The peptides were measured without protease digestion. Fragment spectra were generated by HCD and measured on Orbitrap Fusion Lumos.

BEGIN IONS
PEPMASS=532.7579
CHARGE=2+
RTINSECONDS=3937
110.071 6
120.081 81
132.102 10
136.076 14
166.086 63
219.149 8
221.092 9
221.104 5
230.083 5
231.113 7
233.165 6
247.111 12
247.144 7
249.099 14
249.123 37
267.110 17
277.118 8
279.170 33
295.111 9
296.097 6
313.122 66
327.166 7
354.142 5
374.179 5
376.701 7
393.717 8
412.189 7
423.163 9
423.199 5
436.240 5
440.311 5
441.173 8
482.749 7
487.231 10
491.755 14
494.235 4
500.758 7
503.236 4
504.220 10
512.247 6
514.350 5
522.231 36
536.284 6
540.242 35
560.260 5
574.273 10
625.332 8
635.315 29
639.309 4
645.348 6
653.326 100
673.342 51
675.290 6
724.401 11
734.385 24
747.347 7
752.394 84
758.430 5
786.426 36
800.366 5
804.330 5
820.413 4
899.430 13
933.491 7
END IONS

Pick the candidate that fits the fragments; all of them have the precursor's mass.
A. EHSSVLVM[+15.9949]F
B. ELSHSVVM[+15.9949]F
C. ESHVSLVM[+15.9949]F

A: EHSSVLVM[+15.9949]F.

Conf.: confident, 99%
Fragment assignments: 110.071 imm. H | 120.081 imm. F | 166.086 y1 | 221.092 b4^2+ | 247.111 internal-VM[+15.9949] | 249.099 b2-H2O | 249.123 y2-CH4SO | 267.110 b2 | 295.111 y2-H2O | 313.122 y2 | 327.166 b6^2+ | 354.142 b3 | 376.701 b7^2+ | 412.189 y3 | 423.163 b4-H2O | 441.173 b4 | 500.758 precursor-CH4SO^2+ | 512.247 a5 | 522.231 b5-H2O | 540.242 b5 | 625.332 a6 | 635.315 b6-H2O | 653.326 b6 | 724.401 a7 | 734.385 b7-H2O | 752.394 b7 | 899.430 b8